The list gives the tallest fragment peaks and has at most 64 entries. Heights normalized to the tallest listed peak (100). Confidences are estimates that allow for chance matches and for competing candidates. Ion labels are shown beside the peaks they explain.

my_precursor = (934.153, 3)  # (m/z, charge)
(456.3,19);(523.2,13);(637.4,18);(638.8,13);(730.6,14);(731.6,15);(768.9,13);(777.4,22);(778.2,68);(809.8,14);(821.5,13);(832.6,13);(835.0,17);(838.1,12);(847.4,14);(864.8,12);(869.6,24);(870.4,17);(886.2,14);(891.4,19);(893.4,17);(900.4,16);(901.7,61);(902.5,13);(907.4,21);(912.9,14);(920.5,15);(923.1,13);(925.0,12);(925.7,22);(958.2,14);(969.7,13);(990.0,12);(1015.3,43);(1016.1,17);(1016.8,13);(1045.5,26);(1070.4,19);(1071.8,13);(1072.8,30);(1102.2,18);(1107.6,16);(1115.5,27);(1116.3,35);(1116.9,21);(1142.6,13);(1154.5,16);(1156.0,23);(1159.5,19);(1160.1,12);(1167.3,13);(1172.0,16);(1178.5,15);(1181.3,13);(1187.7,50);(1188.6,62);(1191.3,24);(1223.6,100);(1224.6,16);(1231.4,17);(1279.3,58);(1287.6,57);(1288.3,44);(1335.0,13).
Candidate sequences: unknown
Precursor neutral mass: 2799.437 Da

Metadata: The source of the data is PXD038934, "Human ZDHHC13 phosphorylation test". organism=Homo sapiens. Acquisition instrument: Orbitrap Fusion. Fragment m/z values are accurate only to about 0.5.